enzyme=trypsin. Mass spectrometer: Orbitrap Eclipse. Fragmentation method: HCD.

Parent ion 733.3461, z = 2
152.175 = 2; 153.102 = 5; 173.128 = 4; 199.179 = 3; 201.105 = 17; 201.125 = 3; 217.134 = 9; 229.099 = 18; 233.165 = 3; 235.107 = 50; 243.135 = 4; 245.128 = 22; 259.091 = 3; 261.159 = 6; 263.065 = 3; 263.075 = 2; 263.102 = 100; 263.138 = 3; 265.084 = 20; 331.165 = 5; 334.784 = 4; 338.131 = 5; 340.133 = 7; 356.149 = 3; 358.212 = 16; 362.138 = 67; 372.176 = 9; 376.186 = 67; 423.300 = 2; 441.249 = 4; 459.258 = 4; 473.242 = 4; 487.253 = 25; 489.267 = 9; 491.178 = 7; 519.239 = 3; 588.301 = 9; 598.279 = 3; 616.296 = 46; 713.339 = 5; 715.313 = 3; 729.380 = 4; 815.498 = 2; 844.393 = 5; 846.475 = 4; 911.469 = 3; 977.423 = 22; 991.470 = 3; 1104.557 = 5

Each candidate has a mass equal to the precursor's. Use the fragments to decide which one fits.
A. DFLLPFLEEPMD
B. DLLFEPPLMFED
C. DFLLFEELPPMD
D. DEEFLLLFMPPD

Candidate A, DFLLPFLEEPMD. Count the b and y ions that match: 9 for A, 2 for B, 7 for C and 0 for D.

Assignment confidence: 0.99
Labelled peaks: 201.105 = internal PM-CO | 217.134 = internal PF-CO | 229.099 = internal PM | 233.165 = internal FL-CO | 235.107 = a2 | 243.135 = internal LE | 245.128 = internal PF | 259.091 = internal EE | 261.159 = internal FL | 263.102 = b2 | 265.084 = y2 | 358.212 = internal LPF | 362.138 = y3 | 372.176 = internal LEE | 376.186 = b3 | 487.253 = internal PFLE | 489.267 = b4 | 491.178 = y4 | 519.239 = internal FLEE | 616.296 = internal PFLEE | 846.475 = b7 | 977.423 = y8 | 1104.557 = b9